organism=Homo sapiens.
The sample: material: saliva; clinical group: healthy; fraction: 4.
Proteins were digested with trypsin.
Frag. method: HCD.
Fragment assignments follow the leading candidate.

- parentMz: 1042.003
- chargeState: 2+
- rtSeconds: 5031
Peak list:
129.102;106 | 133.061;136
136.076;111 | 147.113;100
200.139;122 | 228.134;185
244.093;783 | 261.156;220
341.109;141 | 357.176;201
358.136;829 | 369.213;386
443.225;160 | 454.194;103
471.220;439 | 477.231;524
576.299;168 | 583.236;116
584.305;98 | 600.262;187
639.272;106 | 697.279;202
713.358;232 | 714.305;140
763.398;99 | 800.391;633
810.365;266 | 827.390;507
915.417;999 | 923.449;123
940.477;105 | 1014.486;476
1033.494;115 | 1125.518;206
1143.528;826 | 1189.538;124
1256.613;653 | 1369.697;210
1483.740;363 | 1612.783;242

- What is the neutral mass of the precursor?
  2081.991 Da = 2 × (m/z − 1.00728).

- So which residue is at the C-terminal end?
  K, that is, lysine.

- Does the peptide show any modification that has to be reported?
  Yes, list deamidation on N11.

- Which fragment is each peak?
  y1 = 147.113, y2 = 261.156, y4 = 477.231, y5 = 576.299, y6 = 713.358, y7 = 800.391, y8 = 915.417, y9 = 1014.486, y10 = 1143.528, y11 = 1256.613, y12 = 1369.697, y13 = 1483.740, y14 = 1612.783, b2 = 244.093, b3 = 358.136, b4 = 471.220, b5 = 600.262, b6 = 714.305, b7 = 827.390, b8 = 940.477, y1-H2O = 129.102, y10-H2O = 1125.518, b3-NH3 = 341.109, b4-NH3 = 454.194, b5-NH3 = 583.236, b6-NH3 = 697.279, b7-NH3 = 810.365, b8-NH3 = 923.449, a4 = 443.225, precursor-NH3++ = 1033.494, NL-CO internal = 200.139, NL internal = 228.134, NLE internal = 357.176

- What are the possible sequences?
  DQNLENLIEVN(+0.98)SHVSENK [near certain]

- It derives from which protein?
  Sciellin (SCEL, O95171), residues 544 to 561.

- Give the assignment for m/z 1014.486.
  The ion y9 accounts for m/z 1014.486: the last 9 residues (VNSHVSENK), charge 1+.

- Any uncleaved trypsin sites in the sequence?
  No, none.